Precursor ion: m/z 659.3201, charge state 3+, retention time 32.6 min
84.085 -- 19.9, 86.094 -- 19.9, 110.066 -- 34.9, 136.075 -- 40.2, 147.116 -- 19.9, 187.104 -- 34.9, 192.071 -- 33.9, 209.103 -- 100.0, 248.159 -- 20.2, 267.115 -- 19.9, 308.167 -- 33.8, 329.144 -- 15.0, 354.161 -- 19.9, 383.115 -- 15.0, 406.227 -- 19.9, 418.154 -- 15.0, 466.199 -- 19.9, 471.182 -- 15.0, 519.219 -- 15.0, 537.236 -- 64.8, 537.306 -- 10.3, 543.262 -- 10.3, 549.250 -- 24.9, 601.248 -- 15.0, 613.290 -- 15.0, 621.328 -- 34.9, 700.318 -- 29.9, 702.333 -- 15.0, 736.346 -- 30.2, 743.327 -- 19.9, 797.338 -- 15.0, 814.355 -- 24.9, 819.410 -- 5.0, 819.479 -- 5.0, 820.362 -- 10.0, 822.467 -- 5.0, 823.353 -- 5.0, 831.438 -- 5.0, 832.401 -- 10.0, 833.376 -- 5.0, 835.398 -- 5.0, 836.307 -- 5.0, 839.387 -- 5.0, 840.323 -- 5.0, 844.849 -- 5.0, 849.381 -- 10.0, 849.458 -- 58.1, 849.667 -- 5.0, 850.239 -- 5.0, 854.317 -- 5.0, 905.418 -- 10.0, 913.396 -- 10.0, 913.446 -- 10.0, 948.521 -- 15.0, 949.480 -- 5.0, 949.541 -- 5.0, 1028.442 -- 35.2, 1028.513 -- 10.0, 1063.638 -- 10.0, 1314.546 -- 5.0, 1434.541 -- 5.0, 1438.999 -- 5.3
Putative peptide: AHVNDYNVDVIDSQSATK (confident, 99%)
Modified residues: none
Formula: C83H130N24O32
Monoisotopic mass: 1974.9283 Da
Mass error: +5.1 ppm
Matched intensity: 60%
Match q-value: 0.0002
Observed mass: 1974.938 Da
Residues the ladder does not order: A1-H2, N4-D5, S13-Q14, S15-A16
Peak identities: 86.094: Imm-L/I, 136.075: Imm-Y, 147.116: y1, 209.103: b2, 248.159: y2, 308.167: b3, 329.144: internal VND, 406.227: y4, 418.154: internal DSQS, 466.199: internal HVND, 519.219: b5-H2O, 537.236: b5, 621.328: y6, 700.318: b6, 736.346: y7, 797.338: b7-NH3, 814.355: b7, 820.362: b15-H2O++, 831.438: y8-H2O, 832.401: y8-NH3, 849.458: y8, 913.396: b8, 948.521: y9, 1028.442: b9

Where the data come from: Digest: trypsin.